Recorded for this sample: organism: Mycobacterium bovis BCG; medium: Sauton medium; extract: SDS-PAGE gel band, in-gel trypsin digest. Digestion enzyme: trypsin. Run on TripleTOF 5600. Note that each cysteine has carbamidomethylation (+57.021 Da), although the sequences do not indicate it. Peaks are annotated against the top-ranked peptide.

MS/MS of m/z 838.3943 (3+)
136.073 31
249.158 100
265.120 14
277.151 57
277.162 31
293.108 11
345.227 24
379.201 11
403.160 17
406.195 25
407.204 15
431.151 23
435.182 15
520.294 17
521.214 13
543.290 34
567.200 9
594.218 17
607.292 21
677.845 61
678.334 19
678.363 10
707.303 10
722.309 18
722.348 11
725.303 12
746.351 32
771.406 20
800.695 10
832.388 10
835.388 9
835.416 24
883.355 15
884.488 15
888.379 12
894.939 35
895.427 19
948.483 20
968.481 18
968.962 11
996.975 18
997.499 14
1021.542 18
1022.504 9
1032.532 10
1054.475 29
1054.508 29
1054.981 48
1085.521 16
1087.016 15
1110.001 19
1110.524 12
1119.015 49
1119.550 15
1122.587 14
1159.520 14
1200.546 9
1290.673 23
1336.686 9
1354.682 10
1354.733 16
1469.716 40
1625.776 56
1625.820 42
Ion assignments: 249.158 [a2], 677.845 [y12^2], 277.151 [b2], 1625.776 [y15], 1119.015 [y20^2], 1054.981 [y19^2 iso1], 1469.716 [y13], 894.939 [y16^2], 543.290 [y9^2], 746.351 [y20^3], 136.073 [Y immonium], 1054.475 [y19^2], 406.195 [b3], 345.227 [y3], 1290.673 [y12-CH4SO], 607.292 [y5], 948.483 [y8], 771.406 [y7-CH4SO], 895.427 [y16^2 iso1], 1110.001 [y20-H2O^2], 722.309 [y6], 996.975 [y18^2], 968.481 [y17^2], 1021.542 [y9-CH4SO], 520.294 [int(PATHL)], 1085.521 [y9], 884.488 [y8-CH4SO], 407.204 [int(PATH)], 435.182 [int(YGVD)], 1087.016 [y20-CH4SO^2], 265.120 [int(YE-CO)], 1159.520 [b10], 1122.587 [y10-CH4SO], 521.214 [b4], 725.303 [b6], 888.379 [b7], 1110.524 [y20-NH3^2], 293.108 [int(YE)], 707.303 [b6-H2O], 1354.682 [y12], 800.695 [y21^3], 832.388 [prec-H2O^3], 1336.686 [y12-H2O], 835.388 [y7], 1200.546 [y21^2], 1022.504 [y19-CH4SO^2]
Potential peptides:
1. LYEN(+0.98)GFYGVDPATHLIDM(+15.99)DAVR 98%
PTMs: deamidation on N4 and oxidation on M18 | Chemical formula: C112H165N27O37S | Error: +1.2 ppm | Explained intensity: 77% | Backbone bonds with an ion: 15 of 21 | Order not shown by the fragments: G8-V9, P11-T13, M18-D19, A20-R22